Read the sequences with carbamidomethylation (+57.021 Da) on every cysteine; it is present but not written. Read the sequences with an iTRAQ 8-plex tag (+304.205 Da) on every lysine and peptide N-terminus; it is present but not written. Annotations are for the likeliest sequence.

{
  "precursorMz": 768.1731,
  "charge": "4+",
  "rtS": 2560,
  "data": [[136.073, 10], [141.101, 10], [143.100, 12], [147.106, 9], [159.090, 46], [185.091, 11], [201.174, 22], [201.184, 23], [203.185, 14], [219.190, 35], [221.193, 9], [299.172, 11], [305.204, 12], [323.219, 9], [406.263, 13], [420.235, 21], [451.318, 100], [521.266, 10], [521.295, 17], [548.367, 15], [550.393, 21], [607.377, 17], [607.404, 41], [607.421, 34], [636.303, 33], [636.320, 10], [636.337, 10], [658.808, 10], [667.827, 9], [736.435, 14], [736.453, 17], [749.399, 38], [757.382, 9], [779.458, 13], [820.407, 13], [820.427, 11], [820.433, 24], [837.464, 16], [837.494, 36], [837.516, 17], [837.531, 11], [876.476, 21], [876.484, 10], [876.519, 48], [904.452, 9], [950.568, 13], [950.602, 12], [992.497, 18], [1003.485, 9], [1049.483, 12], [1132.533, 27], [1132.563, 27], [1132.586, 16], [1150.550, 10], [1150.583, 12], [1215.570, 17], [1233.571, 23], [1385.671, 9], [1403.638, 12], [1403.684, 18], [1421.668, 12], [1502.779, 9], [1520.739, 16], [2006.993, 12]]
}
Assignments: y1 +K = 451.32, y2 +V = 550.39, y3 +G = 607.40, y4 +E = 736.45, y5 +T = 837.49, y6 +I = 950.57, b1 +T = 406.26, b2 +N(+0.98) = 521.30, b3 +D = 636.32, b4 +L = 749.40, b5 +A = 820.43, b7 +GD = 992.50, b9 +GT = 1150.55, b18 = 2006.99, b9-H2O = 1132.53, b10-H2O = 1233.57, b12-H2O = 1421.67, b13-H2O = 1520.74, QGL internal = 299.17
Rank 1: TN(+0.98)DLAGDGTTTSVVLAQGLITEGVK (high, 98%)
Modifications: deamidation on N2
Elemental formula: C118[13C]14H225N33[15N]2O47
Calculated mass: 3068.6702 Da
Mass error: -2.3 ppm
Matched intensity: 39%
Neutral mass: 3068.663 Da

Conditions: The sample analysed here came from Arachis hypogaea. The sample: run type: fraction series; material: shell; extract: high-pH reversed-phase peptide fraction; itraq channels: mixed treatment conditions. Proteolysis: trypsin. Instrument for these spectra: TripleTOF 5600.